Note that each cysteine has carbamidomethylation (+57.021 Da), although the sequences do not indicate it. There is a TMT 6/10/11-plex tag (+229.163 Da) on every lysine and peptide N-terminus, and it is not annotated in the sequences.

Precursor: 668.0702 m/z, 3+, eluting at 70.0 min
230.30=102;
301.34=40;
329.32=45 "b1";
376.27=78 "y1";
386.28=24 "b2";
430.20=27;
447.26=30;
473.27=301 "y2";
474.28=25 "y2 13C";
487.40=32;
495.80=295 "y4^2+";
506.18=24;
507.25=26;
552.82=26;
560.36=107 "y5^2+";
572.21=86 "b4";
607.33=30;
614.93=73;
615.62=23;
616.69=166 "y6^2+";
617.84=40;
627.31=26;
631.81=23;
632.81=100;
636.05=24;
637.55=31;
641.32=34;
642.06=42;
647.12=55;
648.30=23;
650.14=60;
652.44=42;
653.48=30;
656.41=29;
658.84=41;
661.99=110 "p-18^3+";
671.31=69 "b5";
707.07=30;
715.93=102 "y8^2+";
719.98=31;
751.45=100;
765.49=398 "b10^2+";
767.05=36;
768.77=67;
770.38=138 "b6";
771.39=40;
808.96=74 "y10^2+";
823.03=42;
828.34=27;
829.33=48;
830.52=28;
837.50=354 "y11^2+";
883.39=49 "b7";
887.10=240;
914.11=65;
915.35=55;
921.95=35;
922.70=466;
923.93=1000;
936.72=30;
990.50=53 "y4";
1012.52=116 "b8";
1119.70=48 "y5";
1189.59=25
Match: VGGEVVIECKPK (confidence 99%)
Chemical formula: C81[13C]12H159N18[15N]3O24S | Monoisotopic mass: 2001.1901 Da | Precursor error: -0.7 ppm | Matched intensity: 44% | Bond coverage: 9 of 11 | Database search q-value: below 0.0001 | Protein match: Contactin-4 (Cntn4, Q69Z26) | Location: 421-432 | Neutral mass: 2001.189 Da | Order not shown by the fragments: G3-E4, C9-K10

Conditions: The origin of the sample is Mus musculus. The sample was digested using trypsin. Method used for fragmentation: CID. The fragment scans are low resolution (about ±0.5 m/z).